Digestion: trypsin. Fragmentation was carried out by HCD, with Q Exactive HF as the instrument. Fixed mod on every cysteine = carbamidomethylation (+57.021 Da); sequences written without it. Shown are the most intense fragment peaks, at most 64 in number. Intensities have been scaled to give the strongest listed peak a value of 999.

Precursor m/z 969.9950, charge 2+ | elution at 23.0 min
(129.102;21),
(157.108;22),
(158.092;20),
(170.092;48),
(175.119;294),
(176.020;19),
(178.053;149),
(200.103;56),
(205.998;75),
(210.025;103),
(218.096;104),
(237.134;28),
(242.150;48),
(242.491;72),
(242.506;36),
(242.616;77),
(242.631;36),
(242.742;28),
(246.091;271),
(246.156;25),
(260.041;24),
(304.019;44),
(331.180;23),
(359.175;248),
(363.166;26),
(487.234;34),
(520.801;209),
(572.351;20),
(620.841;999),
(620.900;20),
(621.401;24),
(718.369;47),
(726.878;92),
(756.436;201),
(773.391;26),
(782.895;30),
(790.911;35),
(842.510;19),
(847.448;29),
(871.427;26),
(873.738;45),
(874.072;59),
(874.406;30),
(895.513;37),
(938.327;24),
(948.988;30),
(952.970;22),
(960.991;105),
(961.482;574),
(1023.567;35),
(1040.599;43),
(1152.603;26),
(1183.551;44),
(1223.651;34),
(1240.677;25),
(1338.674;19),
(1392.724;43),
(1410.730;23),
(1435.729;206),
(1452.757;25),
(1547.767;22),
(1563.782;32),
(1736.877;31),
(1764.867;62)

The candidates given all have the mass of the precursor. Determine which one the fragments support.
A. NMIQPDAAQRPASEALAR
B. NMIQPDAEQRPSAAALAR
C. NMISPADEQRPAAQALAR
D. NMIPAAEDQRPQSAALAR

B, peptide NMIQPDAEQRPSAAALAR. b and y ions with a match: 12 for A, 17 for B, 7 for C and 7 for D.

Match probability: 0.99
Peak annotations: [(157.108, "y(1)-H2O"), (158.092, "y(1)-NH3"), (175.119, "y(1)"), (218.096, "a(2)"), (242.150, "int(IQ)"), (246.091, "b(2)"), (246.156, "y(2)"), (331.180, "a(3)"), (359.175, "b(3)"), (487.234, "b(4)"), (520.801, "y(10)²⁺"), (572.351, "y(6)"), (620.841, "y(12)²⁺"), (718.369, "y(14)-NH3²⁺"), (726.878, "y(14)²⁺"), (756.436, "y(8)"), (790.911, "y(15)²⁺"), (847.448, "y(16)²⁺"), (895.513, "y(9)-NH3"), (960.991, "parent-H2O²⁺"), (961.482, "parent-NH3²⁺"), (1023.567, "y(10)-NH3"), (1040.599, "y(10)"), (1152.603, "y(11)-NH3"), (1183.551, "b(10)"), (1223.651, "y(12)-NH3"), (1240.677, "y(12)"), (1338.674, "y(13)-NH3"), (1435.729, "y(14)-NH3"), (1452.757, "y(14)"), (1563.782, "y(15)-NH3"), (1736.877, "a(17)"), (1764.867, "b(17)")]